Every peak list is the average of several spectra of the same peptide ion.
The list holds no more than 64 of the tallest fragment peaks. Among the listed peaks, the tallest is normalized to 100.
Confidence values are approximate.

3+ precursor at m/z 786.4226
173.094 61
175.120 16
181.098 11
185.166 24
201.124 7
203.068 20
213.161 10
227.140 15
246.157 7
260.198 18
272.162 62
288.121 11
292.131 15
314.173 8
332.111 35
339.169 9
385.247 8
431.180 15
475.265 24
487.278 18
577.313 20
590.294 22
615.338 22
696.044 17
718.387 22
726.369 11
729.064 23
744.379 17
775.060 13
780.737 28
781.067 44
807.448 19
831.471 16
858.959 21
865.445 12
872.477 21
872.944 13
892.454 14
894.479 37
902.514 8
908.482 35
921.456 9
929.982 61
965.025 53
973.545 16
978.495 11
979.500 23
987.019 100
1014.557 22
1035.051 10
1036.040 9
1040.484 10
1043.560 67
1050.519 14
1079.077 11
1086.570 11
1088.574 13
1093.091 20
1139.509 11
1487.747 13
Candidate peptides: {"TAVINAASGRQTVDAALKDAQTR": "99%"}
Modified residues: none
Calculated monoisotopic mass: 2356.2459 Da
Matched intensity: 47%
Fragment matches: 175.120 y1, 475.265 y4, 590.294 y5, 718.387 y6, 831.471 y7, 902.514 y8, 973.545 y9, 487.278 y9++, 1088.574 y10, 858.959 y16++, 894.479 y17++, 987.019 y19++, 1043.560 y20++, 696.044 y20+++, 1093.091 y21++, 729.064 y21+++, 173.094 b2, 272.162 b3, 385.247 b4, 1035.051 y20-NH3++, 185.166 internal VI-CO, 201.124 internal TV, 213.161 internal VI

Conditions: Organism of origin: Escherichia coli. Fragmentation mode: HCD.